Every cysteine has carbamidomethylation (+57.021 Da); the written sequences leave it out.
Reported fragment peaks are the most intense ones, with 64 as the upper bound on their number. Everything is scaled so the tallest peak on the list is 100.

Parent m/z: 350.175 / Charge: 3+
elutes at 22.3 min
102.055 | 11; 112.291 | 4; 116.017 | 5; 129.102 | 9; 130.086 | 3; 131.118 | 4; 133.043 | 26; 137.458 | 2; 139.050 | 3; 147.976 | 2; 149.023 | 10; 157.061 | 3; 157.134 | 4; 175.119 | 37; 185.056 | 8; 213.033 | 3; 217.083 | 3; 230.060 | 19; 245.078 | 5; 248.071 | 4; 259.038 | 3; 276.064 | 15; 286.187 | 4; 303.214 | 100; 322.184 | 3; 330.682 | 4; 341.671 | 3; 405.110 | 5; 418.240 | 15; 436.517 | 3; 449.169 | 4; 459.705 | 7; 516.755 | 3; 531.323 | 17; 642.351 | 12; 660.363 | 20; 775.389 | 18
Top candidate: LCDELDKR, probability 99%
Modified residues: only the fixed ones
Monoisotopic mass: 1047.5019 Da
Intensity explained: 74%
Protein match: (R)-2-hydroxyglutaryl-CoA dehydratase subunit beta (TPE_0431, S5ZK33)
Observed mass: 1047.503 Da
Stretches of unproven order: L1-C2
Assignments: E immonium (102.055) | C(cam) immonium (133.043) | y1 (175.119) | internal DE-CO (217.083) | internal DE (245.078) | internal CD-CO (248.071) | internal CD (276.064) | y2-NH3 (286.187) | y2 (303.214) | y5(2+) (330.682) | y3 (418.240) | y7-NH3(2+) (459.705) | y4 (531.323) | y5-H2O (642.351) | y5 (660.363) | y6 (775.389)

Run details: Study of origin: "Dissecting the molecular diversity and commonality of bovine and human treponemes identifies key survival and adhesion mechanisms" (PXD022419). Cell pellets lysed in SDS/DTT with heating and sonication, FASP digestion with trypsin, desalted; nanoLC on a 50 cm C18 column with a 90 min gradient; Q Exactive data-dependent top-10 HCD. Sample conditions: organism: Treponema pedis; material: cell pellet. Digestion protease: trypsin. Instrument of acquisition: Q Exactive.